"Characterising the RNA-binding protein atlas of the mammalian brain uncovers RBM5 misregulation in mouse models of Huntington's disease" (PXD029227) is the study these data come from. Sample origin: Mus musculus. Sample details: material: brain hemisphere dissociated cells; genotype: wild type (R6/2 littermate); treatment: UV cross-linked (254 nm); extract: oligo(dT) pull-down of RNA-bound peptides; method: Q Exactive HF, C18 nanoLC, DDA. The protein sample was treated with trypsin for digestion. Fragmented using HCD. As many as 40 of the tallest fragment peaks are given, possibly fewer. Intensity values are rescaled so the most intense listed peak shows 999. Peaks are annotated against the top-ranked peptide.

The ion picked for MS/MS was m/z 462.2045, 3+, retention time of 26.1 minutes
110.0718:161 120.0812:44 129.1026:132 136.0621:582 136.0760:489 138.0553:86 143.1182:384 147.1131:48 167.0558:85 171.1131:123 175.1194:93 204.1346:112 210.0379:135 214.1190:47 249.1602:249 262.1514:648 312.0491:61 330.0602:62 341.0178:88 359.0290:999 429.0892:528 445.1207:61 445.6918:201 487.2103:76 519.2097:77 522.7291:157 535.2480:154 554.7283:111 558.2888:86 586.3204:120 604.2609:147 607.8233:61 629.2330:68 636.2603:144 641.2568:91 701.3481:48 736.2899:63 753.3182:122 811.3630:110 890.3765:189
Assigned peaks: 110.0718 = immonium H | 136.0760 = immonium Y | 175.1194 = y(1)+ | 249.1602 = a(2)+ | 262.1514 = y(2)+ | 445.6918 = y(7)++ | 487.2103 = y(8)-CH4SO++ | 519.2097 = y(8)++ | 522.7291 = y(9)-CH4SO++ | 535.2480 = y(5)+ | 554.7283 = y(9)++ | 604.2609 = y(10)-CH4SO++ | 636.2603 = y(10)++ | 736.2899 = y(6)-NH3+ | 753.3182 = y(6)+ | 890.3765 = y(7)+
Plausible peptides:
1) IYAM[+15.9949]HW[+31.9898]GTDSR: high
Modifications: oxidation on M4 and dioxidation on W6; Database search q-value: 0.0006; Residues whose order the peaks leave open: G7-D9